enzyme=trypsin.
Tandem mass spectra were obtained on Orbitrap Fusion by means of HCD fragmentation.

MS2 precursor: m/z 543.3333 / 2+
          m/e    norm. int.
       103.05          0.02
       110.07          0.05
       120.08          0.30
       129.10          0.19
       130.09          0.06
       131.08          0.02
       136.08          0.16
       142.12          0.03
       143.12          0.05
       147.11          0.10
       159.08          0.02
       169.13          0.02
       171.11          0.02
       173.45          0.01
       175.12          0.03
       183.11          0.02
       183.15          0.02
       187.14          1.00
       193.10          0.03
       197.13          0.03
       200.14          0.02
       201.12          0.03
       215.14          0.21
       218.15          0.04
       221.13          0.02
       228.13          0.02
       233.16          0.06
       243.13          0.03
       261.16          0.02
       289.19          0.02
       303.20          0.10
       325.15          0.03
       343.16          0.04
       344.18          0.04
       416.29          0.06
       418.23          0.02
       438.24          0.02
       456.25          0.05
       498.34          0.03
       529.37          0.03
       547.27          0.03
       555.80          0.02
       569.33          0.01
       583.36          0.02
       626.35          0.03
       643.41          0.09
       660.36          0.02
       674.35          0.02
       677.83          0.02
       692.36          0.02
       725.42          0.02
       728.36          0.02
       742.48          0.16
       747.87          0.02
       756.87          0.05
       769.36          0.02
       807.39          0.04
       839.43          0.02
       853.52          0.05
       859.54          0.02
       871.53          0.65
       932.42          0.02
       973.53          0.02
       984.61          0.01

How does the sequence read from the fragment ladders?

Precursor m/z 543.3333 at 2+ works out to 1084.652 Da neutral mass.

y series, read from the C-terminus, starting from water plus a proton (19.018):
y1 147.11: +128.09 = K
y ion 303.20: +156.09 = a gap that fits R, or G + V (order open)
y ion 416.29: +113.09 = L/I
y ion 529.37: +113.08 = L/I
y ion 643.41: +114.04 = N
y ion 742.48: +99.07 = V
y ion 871.53: +129.05 = E
y ion 984.61: +113.08 = L/I
Beyond the last y ion, up to the whole peptide (MH+): 101.05 = T

b ladder, starting at 1.007 for a proton, read from the N-terminus:
b2 215.14: +214.13 = a gap that fits L/I + T (order open)
b3 344.18: +129.04 = E

That gives TLEVNLL{156.09}K; these steps do not settle the rest. I and L are not distinguished.

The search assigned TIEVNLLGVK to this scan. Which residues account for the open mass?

156.09 = GV (calculated 156.090)
The peptide's calculated mass is 1084.649 Da.

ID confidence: near certain, 99%
Ion assignments: 147.11 y1+, 303.20 y3+, 416.29 y4+, 529.37 y5+, 643.41 y6+, 742.48 y7+, 871.53 y8+, 984.61 y9+, 215.14 b2+, 344.18 b3+, 129.10 y1-H2O+, 130.09 y1-NH3+, 853.52 y8-H2O+, 197.13 b2-H2O+, 187.14 a2+, 143.12 LG-CO internal, 171.11 LG internal, 200.14 NL-CO internal, 228.13 NL internal, 243.13 IE internal, 325.15 EVN-H2O internal, 343.16 EVN internal, 456.25 IEVN internal